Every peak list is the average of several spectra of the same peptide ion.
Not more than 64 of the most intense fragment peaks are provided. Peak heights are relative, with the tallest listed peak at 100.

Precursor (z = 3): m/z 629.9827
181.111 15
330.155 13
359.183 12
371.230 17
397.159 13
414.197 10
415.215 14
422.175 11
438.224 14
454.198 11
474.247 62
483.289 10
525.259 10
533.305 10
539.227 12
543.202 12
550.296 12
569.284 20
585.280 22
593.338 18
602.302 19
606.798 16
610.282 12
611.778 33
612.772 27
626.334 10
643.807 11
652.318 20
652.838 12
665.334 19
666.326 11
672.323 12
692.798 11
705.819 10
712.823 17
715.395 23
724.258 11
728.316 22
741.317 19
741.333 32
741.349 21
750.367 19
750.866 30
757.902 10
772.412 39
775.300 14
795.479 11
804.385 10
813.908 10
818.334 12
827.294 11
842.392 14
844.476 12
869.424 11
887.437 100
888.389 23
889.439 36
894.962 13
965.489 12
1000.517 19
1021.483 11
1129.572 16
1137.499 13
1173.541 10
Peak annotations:
359.18,y3-H2O
414.20,int. DGLQ
474.25,y4
585.28,y5-NH3
602.30,y5
672.32,b6
715.40,y6
728.32,int. PWSELD
741.35,b7-H2O
750.37,y13^2
750.87,y13^2 13C
772.41,y7
869.42,y8-H2O
887.44,y8
888.39,b8
1000.52,y9
1129.57,y10
1173.54,b11
Suggested sequence: LTSSPWSELDGLQPETK (secure, 99%)
Mods: none; Calculated mass: 1886.9262 Da; Explained intensity: 41%; Backbone bonds with an ion: 9 of 16; From protein: Methylenetetrahydrofolate reductase (NADH) 1 (Q9SE94); Location: 406-422; Taxon: Zea mays; Order taken from the database: L1-S4, P5-W6, P14-K17

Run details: This one is from Zea mays. The fragments were produced by CID.